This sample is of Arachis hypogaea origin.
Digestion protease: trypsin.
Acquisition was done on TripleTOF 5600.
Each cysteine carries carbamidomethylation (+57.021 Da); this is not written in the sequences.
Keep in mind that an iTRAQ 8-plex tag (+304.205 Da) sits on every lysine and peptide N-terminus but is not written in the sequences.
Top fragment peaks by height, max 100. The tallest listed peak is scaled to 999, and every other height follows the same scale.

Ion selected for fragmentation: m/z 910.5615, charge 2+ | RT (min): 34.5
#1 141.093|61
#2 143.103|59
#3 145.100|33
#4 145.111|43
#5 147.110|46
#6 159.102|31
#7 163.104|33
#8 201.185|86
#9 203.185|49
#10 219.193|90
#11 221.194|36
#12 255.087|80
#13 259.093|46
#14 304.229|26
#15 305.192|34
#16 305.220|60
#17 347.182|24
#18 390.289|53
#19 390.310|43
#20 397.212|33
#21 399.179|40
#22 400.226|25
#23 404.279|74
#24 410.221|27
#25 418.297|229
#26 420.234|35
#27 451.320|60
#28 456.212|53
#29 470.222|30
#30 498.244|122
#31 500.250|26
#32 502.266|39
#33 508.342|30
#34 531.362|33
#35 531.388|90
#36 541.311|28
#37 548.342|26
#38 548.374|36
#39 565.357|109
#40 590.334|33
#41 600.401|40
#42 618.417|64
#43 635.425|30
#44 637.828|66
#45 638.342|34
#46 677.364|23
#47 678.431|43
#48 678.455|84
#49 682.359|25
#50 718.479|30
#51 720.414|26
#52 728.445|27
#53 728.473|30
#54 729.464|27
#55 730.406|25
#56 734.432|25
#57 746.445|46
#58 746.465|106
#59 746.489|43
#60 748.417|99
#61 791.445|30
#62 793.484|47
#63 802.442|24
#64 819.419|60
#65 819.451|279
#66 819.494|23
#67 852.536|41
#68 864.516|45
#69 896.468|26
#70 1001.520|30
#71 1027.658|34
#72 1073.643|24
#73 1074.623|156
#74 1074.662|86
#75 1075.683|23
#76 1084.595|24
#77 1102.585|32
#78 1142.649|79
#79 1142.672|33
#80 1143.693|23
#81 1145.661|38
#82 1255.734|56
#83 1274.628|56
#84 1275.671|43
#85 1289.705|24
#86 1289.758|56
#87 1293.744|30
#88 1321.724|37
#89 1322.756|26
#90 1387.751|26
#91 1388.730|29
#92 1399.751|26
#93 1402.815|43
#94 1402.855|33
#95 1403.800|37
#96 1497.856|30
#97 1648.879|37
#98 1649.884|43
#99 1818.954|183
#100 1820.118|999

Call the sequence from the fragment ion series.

For the precursor at m/z 910.5615 in charge state 2+, the neutral mass is 1819.108 Da.

y ladder, starting at 19.018 for water plus a proton, read from the C-terminus:
y1 451.320: +432.302 = K(+304.21)
y2 508.342: +57.022 = G
y3 565.357: +57.015 = G
y4 678.455: +113.098 = L/I
y5 793.484: +115.029 = D
y6 864.516: +71.032 = A
y8 1074.662: +210.146 = a gap that fits L/I + P (order open)
y10 1289.758: +215.096 = a gap that fits N + T, or Q + S (order open)
What remains between the final y ion and the whole peptide (MH+)? 530.36 = possibly L/I + L/I, after taking off the terminal +304.21

b fragments, read from the N-terminus, starting with one proton (1.007):
b1 418.297: +417.290 = L/I with the terminal +304.21
b2 531.388: +113.091 = L/I
b3 618.417: +87.029 = S
b4 746.465: +128.048 = Q
b? 1027.658: +281.193 = a gap that this step does not resolve
b? 1142.672: +115.014 = D

These singly charged ions give only part of the sequence: LLSQ[gap 210.146]ADLGGK. L stands for leucine or isoleucine, which have the same mass.

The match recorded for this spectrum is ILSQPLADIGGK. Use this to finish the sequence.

210.146 = PL (calculated 210.137)
Calculated mass 1819.103 Da; observed 1819.108 Da.

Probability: 99%
What each peak is: 1820.118 is p, 418.297 is b(1), 565.357 is y(3), 746.465 is b(4), 531.388 is b(2), 1074.662 is y(8), 678.455 is y(4), 618.417 is b(3), 451.320 is y(1), 1289.758 is y(10), 1255.734 is b(9), 793.484 is y(5), 864.516 is y(6), 390.310 is a(1), 1402.815 is y(11), 600.401 is b(3)-18, 1027.658 is b(7), 1142.672 is b(8), 397.212 is PLAD internal, 718.479 is a(4), 508.342 is y(2), 728.473 is b(4)-18, 548.342 is y(3)-17